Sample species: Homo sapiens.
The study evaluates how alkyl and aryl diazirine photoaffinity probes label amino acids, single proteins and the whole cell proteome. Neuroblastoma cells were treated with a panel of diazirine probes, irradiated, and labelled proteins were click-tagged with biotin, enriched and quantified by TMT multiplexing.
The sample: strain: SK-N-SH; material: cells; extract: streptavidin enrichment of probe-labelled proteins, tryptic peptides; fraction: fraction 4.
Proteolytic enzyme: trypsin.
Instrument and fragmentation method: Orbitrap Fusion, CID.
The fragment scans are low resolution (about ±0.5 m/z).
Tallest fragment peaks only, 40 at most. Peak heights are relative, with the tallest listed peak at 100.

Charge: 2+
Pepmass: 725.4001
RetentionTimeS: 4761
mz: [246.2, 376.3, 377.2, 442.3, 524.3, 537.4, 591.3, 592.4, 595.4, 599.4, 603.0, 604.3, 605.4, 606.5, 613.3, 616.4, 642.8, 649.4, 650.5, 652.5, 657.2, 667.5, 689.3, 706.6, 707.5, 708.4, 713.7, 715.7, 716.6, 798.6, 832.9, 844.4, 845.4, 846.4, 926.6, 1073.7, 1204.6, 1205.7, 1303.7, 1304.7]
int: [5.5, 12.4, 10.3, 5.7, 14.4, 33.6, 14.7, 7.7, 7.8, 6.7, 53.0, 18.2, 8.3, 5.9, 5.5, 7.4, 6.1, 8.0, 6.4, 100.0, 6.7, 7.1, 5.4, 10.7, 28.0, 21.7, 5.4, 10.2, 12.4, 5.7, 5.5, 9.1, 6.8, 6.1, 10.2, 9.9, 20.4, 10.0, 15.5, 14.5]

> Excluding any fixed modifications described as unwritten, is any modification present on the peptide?
Yes, this peptide carries a TMT 6/10/11-plex tag on the N-terminus.

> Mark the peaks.
246.2 (y2 +VQ), 524.3 (y4 +FM), 652.5 (y5 +Q), 442.3 (b2 +[TMT6plex]-IV), 798.6 (b6), 926.6 (b7 +Q), 1073.7 (b8 +F), 1204.6 (b9 +M), 1303.7 (b10 +V), 716.6 (prec-18(2+)), 1205.7 (b9 13C), 1304.7 (b10 13C)

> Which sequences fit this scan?
* [TMT6plex]-IVGDLAQFMVQ, probability 99%

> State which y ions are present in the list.
y2, y4 and y5.

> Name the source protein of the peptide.
Pyruvate carboxylase, mitochondrial (PC, P11498), residues 913 to 923.